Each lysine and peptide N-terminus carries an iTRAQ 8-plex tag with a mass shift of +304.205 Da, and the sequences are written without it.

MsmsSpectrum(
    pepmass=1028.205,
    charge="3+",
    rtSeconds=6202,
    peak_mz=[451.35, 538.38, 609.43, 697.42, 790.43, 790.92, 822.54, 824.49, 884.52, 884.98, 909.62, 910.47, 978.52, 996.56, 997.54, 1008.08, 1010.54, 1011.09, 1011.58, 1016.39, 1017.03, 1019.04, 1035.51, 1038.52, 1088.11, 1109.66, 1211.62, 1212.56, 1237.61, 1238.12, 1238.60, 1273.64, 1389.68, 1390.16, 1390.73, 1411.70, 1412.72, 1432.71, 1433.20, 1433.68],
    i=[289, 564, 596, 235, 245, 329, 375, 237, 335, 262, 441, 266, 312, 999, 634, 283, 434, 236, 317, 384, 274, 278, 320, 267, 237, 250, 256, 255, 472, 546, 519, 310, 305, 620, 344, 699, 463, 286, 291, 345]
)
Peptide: M(ox)SGDLSSNVTVSVTSSTISSNVASK
Certainty: good, 90%
Molecular formula: C113[13C]14H220N34[15N]2O49S; Matched intensity: 47%; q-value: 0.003; Protein: Keratin, type II cytoskeletal 2 epidermal (KRT2, P35908); Protein positions: 491-515; Protein's organism: Homo sapiens; Order not shown by the fragments: M1-L5, S6-V9, T10-V11, S12-T17, N21-V22
Ion assignments:
y1: 451.35
y2: 538.38
y3: 609.43
b13-H2O++: 790.43
y5: 822.54
b5: 824.49
b15-H2O++: 884.52
y6: 909.62
y6 isotope: 910.47
y7: 996.56
y7 isotope: 997.54
y8: 1109.66
b9: 1211.62
b22++: 1237.61
b11: 1411.70
b11 isotope: 1412.72

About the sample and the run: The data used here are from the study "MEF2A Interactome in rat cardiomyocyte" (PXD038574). This one is from Rattus norvegicus. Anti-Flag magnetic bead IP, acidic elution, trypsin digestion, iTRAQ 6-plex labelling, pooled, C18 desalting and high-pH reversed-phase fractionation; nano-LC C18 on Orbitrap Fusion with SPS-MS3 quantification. Protein digestion was performed with trypsin. Mass spectrometer: Orbitrap Fusion. Fragmentation method: CID. Fragment masses are of low resolution, good to about 0.5 m/z.